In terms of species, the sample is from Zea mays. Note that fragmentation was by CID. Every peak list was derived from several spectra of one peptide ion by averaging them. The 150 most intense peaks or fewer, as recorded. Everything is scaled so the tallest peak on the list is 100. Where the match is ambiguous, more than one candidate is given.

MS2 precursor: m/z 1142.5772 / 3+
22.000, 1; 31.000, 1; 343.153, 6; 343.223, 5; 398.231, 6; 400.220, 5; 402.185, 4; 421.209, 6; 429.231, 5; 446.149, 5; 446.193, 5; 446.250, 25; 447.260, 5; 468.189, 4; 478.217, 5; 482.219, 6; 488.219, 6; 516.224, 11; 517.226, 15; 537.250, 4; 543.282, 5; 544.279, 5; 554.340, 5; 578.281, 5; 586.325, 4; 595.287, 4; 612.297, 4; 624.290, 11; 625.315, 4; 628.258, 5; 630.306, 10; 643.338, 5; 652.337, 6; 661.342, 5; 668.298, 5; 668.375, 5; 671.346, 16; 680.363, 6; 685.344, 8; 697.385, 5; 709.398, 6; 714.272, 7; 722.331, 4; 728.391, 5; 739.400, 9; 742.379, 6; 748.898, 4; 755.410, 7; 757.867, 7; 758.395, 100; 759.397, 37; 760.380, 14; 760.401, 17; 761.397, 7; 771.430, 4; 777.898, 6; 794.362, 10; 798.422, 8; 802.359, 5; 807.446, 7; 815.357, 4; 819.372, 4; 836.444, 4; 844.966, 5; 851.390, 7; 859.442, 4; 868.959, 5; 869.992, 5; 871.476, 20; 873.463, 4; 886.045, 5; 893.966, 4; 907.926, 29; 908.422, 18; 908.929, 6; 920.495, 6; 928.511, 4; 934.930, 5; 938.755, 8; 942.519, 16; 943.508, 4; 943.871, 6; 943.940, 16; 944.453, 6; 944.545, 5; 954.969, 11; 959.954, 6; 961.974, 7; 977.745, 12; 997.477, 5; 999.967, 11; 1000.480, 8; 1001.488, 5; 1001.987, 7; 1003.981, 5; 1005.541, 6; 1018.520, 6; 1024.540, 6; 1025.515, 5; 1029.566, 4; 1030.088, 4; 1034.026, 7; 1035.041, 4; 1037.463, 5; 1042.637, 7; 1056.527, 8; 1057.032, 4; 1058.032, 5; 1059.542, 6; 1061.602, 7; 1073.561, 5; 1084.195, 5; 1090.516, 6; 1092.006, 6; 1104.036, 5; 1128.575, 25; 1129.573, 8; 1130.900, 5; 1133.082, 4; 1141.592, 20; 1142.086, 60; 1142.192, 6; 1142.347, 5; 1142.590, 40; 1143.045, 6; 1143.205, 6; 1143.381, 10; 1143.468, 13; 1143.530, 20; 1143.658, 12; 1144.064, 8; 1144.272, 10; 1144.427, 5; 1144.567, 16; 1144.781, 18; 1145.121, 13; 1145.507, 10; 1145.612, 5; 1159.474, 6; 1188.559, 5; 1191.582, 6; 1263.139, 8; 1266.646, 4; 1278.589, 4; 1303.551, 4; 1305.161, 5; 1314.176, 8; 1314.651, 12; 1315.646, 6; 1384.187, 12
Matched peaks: 400.220 int TLAN | 429.231 y4-NH3 | 446.250 y4 | 447.260 y4 M+1 | 516.224 b5 | 612.297 int PSQPTT | 643.338 y6-H2O | 661.342 y6 | 758.395 y7 | 759.397 y7 M+1 | 760.401 y7 M+2 | 761.397 y7 M+3 | 815.357 b8 | 871.476 y8 | 942.519 y9 | 943.508 y9 M+1 | 1128.575 y11 | 1129.573 y11 M+1 | 1314.651 y13 | 1315.646 y13 M+1
Ranked matches:
1) IESDAIDASDGLDTLANLAILGEGEALPSQPTTK (prob. 60%)
2) something unlisted (prob. 40%)